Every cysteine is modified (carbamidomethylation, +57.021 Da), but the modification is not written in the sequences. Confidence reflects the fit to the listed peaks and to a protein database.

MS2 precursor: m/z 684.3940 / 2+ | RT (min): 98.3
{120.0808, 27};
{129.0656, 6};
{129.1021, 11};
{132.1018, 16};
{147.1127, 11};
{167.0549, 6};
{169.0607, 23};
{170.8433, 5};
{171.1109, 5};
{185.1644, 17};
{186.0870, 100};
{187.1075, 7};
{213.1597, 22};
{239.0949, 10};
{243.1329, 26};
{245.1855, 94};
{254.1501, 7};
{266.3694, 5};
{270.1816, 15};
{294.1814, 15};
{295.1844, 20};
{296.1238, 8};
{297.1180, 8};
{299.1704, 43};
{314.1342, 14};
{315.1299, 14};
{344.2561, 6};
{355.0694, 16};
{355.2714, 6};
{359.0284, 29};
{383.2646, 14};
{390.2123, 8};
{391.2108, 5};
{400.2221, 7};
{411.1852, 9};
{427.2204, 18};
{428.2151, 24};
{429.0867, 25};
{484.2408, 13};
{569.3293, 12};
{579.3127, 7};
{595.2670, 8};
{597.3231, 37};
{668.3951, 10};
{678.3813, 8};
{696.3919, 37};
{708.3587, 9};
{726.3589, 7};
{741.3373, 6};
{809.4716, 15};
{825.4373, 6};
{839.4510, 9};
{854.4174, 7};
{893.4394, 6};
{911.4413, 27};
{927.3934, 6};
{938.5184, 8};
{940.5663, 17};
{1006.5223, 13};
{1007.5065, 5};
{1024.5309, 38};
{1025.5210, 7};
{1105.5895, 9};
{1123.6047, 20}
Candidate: GQLEPSELGLVLL (0.99)
Mods: none
Formula: C62H106N14O20
Precursor error: +1.9 ppm
Intensity explained: 63%
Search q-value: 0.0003
Source protein: Glycylpeptide N-tetradecanoyltransferase (AXG93_1774s1220, A0A176W3D7)
Position in protein: 539-551
Ion assignments: [(132.1018, "y1 +L"), (245.1855, "y2 +L"), (344.2561, "y3 +V"), (940.5663, "y9"), (186.0870, "b2 +GQ"), (299.1704, "b3 +L"), (428.2151, "b4 +E"), (741.3373, "b7 +PSE"), (854.4174, "b8 +L"), (911.4413, "b9 +G"), (1024.5309, "b10 +L"), (1123.6047, "b11 +V"), (169.0607, "b2-NH3"), (411.1852, "b4-NH3"), (595.2670, "b6-NH3"), (893.4394, "b9-H2O"), (1006.5223, "b10-H2O"), (1007.5065, "b10-NH3"), (1105.5895, "b11-H2O"), (171.1109, "internal-LG"), (185.1644, "internal-LV-CO"), (213.1597, "internal-LV"), (243.1329, "internal-LE"), (270.1816, "internal-GLV"), (296.1238, "internal-EPS-H2O"), (314.1342, "internal-EPS"), (383.2646, "internal-LGLV"), (427.2204, "internal-LEPS"), (484.2408, "internal-PSELG"), (597.3231, "internal-PSELGL")]

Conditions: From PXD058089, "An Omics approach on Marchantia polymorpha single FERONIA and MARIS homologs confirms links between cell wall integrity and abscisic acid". The sample comes from Marchantia polymorpha. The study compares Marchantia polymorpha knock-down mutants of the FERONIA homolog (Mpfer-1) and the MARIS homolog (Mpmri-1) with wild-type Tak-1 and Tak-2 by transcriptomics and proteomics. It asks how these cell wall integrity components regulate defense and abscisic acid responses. Conditions of this sample: run type: fraction series; material: thallus with rhizoids; pooled conditions: Tak-1, Tak-2, Mpfer-1, Mpmri-1; extract: strong cation exchange fractionation; fraction: SCX fraction 5. The digestion used trypsin. Instrument and fragmentation method: Q Exactive Plus, HCD.